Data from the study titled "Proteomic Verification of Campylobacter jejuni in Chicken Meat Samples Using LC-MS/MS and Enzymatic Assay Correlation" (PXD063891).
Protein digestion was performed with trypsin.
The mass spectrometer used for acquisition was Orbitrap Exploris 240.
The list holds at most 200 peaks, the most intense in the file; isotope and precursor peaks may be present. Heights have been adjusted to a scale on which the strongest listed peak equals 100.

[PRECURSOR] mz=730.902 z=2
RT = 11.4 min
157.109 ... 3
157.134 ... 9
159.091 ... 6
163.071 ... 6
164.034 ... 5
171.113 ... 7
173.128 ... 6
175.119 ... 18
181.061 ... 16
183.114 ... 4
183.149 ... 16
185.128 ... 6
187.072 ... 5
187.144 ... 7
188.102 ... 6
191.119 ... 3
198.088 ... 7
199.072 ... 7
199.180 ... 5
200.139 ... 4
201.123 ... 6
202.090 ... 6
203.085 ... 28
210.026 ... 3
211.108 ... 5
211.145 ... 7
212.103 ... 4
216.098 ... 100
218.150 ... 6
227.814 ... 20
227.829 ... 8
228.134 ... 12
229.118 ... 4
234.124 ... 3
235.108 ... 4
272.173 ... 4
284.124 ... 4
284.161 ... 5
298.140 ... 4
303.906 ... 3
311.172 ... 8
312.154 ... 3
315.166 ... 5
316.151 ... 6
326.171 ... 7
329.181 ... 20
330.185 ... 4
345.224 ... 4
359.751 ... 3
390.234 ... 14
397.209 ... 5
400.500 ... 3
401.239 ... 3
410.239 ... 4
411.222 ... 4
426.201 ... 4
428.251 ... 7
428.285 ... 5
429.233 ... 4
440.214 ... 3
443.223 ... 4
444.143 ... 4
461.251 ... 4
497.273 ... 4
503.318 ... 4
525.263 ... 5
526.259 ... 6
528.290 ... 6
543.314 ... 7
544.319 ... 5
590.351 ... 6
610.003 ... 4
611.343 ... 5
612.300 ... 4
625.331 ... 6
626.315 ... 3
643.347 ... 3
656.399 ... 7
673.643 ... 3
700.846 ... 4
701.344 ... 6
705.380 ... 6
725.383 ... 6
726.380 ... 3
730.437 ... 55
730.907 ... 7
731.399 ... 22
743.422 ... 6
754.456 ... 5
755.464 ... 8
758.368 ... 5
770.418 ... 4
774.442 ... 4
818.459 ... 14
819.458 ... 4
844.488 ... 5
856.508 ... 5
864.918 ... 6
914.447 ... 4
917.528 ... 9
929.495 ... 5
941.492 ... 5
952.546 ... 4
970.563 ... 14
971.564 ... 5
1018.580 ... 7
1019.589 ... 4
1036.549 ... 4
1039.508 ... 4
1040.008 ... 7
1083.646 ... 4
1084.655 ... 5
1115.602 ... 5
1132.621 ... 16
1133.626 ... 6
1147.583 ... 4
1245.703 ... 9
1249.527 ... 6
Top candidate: SQINTVLDSIKVSG
Match confidence: moderate, 75%
Not ruled out: SQINTVIDSIKVSG - very weak, 25%
The I/L forms fit the peaks equally well.
Interpreted peaks (best match): y2 at 163.071, a2 at 188.102, b2-18 at 198.088, b2-17 at 199.072, b2 at 216.098, internal LDS-18 at 298.140, b3-18 at 311.172, b3-17 at 312.154, internal NTV at 315.166, internal LDS at 316.151, b3 at 329.181, b3 13C at 330.185, y4 at 390.234, b4-17 at 426.201, internal INTV at 428.251, internal SIKV at 428.285, internal TVLD at 429.233, b4 at 443.223, y5 at 503.318, b5-18 at 526.259, y6 at 590.351, b6-18 at 625.331, b6-17 at 626.315, y7 at 705.380, y8 at 818.459, y8 13C at 819.458, y9 at 917.528, y10 at 1018.580, y10 13C at 1019.589, y11-17 at 1115.602, y11 at 1132.621, y11 13C at 1133.626, y12 at 1245.703